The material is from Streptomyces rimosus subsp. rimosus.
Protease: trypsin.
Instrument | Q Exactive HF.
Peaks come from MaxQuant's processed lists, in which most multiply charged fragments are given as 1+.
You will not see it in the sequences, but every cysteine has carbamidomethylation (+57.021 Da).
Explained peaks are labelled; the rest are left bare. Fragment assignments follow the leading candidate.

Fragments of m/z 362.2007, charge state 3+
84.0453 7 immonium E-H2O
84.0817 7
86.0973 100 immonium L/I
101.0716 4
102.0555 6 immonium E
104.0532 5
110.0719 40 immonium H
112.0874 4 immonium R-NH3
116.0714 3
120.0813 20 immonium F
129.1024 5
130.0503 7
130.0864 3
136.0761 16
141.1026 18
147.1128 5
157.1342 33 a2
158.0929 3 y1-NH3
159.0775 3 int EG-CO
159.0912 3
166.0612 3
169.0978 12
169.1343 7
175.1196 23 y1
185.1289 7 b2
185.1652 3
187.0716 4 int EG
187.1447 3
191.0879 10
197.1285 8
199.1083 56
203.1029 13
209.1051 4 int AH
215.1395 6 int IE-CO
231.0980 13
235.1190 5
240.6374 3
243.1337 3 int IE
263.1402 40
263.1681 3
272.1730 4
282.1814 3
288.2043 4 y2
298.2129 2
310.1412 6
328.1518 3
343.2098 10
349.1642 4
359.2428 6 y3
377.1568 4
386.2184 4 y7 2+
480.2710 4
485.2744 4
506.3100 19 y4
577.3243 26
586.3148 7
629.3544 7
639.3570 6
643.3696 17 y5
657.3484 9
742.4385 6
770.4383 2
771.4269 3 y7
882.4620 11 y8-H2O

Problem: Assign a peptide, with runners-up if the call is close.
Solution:
1. AIEGAHFALR	firm

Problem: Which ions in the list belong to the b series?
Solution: b2.